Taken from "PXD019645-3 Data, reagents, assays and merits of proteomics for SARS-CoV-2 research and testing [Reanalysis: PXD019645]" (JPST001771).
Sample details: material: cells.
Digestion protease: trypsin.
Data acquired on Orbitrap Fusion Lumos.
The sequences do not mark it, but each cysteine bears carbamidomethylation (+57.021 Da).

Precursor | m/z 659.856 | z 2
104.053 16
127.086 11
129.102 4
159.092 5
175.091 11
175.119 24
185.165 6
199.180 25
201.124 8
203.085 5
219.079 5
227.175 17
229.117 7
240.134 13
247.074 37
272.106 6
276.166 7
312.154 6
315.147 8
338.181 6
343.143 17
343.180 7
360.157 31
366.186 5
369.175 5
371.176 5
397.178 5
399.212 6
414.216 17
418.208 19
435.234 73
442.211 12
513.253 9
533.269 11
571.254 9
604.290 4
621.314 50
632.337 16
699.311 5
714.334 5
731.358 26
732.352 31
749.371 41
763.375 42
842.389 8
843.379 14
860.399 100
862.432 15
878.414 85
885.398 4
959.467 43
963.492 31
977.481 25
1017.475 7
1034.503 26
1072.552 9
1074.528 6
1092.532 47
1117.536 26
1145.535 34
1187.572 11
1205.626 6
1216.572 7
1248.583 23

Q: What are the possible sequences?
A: ILETVMVQETR (0.99)

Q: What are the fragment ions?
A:
175.119 → y1
276.166 → y2
533.269 → y4
632.337 → y5
763.375 → y6
963.492 → y8
1092.532 → y9
1205.626 → y10
227.175 → b2
1074.528 → y9-18
199.180 → a2
104.053 → Imm-M

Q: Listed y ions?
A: y1, y2, y4, y5, y6, y8, y9 and y10.